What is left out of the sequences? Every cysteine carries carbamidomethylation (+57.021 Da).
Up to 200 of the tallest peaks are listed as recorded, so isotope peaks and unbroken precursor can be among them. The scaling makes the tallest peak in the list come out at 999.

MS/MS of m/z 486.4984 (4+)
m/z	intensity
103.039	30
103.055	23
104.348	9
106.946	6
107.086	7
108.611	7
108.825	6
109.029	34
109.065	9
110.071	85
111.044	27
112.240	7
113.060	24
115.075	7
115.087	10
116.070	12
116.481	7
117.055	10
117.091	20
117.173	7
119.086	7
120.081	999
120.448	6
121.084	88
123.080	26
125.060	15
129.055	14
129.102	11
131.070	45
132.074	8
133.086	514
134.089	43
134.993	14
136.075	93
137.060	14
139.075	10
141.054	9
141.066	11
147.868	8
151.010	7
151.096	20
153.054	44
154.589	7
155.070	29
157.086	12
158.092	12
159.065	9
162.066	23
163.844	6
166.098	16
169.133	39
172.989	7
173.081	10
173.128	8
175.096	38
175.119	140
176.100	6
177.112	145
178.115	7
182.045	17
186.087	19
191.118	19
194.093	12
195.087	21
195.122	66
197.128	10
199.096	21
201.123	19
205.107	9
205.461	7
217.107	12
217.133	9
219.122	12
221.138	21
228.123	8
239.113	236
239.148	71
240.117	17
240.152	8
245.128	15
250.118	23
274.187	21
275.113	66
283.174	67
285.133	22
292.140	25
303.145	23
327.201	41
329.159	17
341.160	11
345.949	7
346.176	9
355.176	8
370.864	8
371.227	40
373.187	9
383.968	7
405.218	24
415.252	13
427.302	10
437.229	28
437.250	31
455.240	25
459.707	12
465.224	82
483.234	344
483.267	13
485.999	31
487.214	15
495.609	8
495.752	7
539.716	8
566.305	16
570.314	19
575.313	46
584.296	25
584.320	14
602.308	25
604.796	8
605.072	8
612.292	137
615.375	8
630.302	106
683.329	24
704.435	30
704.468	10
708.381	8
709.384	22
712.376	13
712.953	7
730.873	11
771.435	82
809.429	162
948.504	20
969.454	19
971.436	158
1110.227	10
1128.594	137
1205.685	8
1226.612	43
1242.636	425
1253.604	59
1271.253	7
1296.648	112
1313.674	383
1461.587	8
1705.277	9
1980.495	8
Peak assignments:
H immonium: 110.071
F immonium: 120.081
F immonium 13C: 121.084
Y immonium: 136.075
y1-NH3: 158.092
y1: 175.119
internal AN: 186.087
internal PF-CO: 217.133
b2: 239.113
b2 13C: 240.117
internal PF: 245.128
y2: 274.187
internal TPF: 346.176
internal PQF: 373.187
y6^2: 405.218
y3: 437.250
a4: 455.240
b4-H2O: 465.224
b4: 483.234
y7^2: 483.267
y4-H2O: 566.305
y4: 584.320
a5: 602.308
b5-H2O: 612.292
b5: 630.302
b6-H2O: 683.329
y5: 712.376
y11^2: 730.873
y6: 809.429
y7-NH3: 948.504
y8: 1128.594
y9: 1242.636
y10-NH3: 1296.648
y10: 1313.674
Candidates, best first:
  HTPFFANYRPQFYVR	secure
Theoretical neutral mass: 1941.9638 Da; Error: +0.3 ppm; Matched intensity: 57%; Cleavages seen: 12 of 14; Organism: Synechocystis sp.; Neutral mass: 1941.964 Da

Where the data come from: Material from Synechocystis sp. PCC 6803 was analysed. Sample conditions: strain: PCC 6803 wild type; material: cells; genotype: wild type carrying rhamnose-inducible FLAG-tagged protein plasmid; medium: CD medium, high-density cultivation; time: 24 h after rhamnose induction; extract: anti-FLAG co-immunoprecipitation eluate. The protein sample was treated with trypsin for digestion. Instrument = Q Exactive HF. These are deconvoluted peaks, so an ion of higher charge, the precursor included, can appear at its 1+ m/z.